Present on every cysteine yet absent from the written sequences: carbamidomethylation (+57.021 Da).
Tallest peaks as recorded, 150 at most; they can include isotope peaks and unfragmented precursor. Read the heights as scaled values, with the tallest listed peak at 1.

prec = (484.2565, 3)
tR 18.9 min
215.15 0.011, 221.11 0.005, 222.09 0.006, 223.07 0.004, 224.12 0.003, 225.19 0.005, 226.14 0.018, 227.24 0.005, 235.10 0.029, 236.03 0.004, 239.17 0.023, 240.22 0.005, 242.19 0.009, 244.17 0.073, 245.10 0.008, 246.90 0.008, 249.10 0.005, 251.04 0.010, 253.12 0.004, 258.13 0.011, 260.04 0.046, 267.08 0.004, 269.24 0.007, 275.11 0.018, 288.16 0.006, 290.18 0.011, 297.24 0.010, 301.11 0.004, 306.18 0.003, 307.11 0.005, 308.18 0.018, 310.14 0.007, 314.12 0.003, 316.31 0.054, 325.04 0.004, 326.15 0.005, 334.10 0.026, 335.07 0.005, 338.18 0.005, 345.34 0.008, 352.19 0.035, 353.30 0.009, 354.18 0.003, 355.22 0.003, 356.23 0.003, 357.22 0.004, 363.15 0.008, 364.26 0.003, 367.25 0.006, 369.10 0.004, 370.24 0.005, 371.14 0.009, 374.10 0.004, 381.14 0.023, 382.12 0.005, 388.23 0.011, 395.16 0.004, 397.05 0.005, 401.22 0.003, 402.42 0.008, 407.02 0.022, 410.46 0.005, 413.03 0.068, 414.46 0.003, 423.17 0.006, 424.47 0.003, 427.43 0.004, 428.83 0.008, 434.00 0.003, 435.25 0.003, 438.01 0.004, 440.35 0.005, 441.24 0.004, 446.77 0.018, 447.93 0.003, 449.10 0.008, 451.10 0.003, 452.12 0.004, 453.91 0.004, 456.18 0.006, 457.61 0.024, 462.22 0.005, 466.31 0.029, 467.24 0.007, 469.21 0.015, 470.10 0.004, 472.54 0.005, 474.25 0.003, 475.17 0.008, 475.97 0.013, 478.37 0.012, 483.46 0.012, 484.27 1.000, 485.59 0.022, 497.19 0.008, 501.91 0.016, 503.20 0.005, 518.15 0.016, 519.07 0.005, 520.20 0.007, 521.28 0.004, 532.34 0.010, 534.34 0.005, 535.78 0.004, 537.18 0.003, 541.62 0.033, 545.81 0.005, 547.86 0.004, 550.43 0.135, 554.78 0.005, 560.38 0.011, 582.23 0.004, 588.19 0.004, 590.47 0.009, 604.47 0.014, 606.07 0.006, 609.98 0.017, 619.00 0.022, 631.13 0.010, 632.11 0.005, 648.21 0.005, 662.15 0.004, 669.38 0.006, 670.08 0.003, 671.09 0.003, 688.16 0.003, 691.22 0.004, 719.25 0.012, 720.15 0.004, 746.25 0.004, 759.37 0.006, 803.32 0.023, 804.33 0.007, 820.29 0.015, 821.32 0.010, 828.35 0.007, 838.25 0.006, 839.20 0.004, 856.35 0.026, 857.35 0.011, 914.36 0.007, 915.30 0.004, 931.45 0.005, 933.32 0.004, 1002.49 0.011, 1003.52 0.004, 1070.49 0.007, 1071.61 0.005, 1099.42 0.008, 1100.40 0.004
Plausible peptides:
  LTHPAQGDLHHPK (confidence 0.99)
Modifications: none | Formula: C64H99N21O18 | Mass error: -0.0 ppm | Bonds covered: 10 of 12 | Protein: Kinase-associated lipoprotein B (kapB, Q08429) | Residues: 39-51 | Measured neutral mass: 1449.748 Da | Specificity: one end was not made by the enzyme
Fragment annotation:
- 244.17: y2
- 381.14: y3
- 518.15: y4
- 803.32: y7
- 931.45: y8
- 466.31: y8^2+
- 1002.49: y9
- 501.91: y9^2+
- 550.43: y10^2+
- 619.00: y11^2+
- 413.03: y11^3+
- 446.77: y12^3+
- 215.15: b2
- 352.19: b3
- 520.20: b5
- 820.29: b8
- 1070.49: b10
- 604.47: b11^2+
- 226.14: y2-H2O
- 609.98: y11-H2O^2+
- 334.10: b3-H2O
- 478.37: p-H2O^3+
- 353.30: b3 isotope
- 382.12: y3 isotope
- 519.07: y4 isotope
- 804.33: y7 isotope
- 821.32: b8 isotope
- 1003.52: y9 isotope
- 1071.61: b10 isotope

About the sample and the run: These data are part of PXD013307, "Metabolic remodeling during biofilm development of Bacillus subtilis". The sample analysed here came from Bacillus subtilis subsp. subtilis NCIB 3610 = ATCC 6051 = DSM 10. The sample: strain: NCIB 3610; material: pellicle biofilm cells; time: 32 h. Digest: trypsin. Fragmentation method: HCD. MS2 resolution: low (0.5 m/z tolerance).